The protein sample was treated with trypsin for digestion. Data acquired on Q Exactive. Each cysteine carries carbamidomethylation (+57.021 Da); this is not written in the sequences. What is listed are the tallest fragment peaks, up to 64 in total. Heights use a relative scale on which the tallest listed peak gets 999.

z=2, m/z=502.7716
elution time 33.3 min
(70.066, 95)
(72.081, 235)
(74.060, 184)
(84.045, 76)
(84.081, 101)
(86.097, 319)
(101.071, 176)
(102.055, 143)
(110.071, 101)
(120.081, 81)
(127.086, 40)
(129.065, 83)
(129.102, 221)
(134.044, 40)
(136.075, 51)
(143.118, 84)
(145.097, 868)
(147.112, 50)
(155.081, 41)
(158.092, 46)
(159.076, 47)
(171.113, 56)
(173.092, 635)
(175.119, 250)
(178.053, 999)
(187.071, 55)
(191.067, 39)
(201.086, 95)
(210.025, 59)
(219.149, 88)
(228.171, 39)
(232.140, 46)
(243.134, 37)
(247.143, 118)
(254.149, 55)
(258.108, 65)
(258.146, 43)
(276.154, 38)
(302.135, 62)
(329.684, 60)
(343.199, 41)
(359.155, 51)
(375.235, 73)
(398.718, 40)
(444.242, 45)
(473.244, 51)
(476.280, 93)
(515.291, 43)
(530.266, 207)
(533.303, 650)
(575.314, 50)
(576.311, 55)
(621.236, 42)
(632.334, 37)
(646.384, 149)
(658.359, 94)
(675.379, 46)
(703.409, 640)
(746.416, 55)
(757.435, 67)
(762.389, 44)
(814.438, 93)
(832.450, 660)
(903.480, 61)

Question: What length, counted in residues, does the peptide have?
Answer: It has 10 residues.

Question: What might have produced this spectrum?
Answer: TAEGLGTTVR (confident, 99%)

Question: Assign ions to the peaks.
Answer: 72.08 (imm. V) | 74.06 (a1) | 84.05 (imm. E-H2O) | 86.10 (imm. L/I) | 102.06 (imm. E) | 143.12 (internal GL-CO) | 145.10 (a2) | 155.08 (b2-H2O) | 158.09 (y1-NH3) | 159.08 (internal GT) | 171.11 (internal GL) | 173.09 (b2) | 175.12 (y1) | 187.07 (internal EG) | 201.09 (internal AE) | 258.11 (internal AEG) | 258.15 (y5-H2O++) | 302.14 (b3) | 343.20 (y7-H2O++) | 359.16 (b4) | 375.24 (y3) | 476.28 (y4) | 515.29 (y5-H2O) | 533.30 (y5) | 646.38 (y6) | 703.41 (y7) | 814.44 (y8-H2O) | 832.45 (y8) | 903.48 (y9)

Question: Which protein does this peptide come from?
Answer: NADH-quinone oxidoreductase (RAM_02695, A0A9R0NR27), residues 762 to 771.

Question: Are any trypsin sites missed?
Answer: None were missed.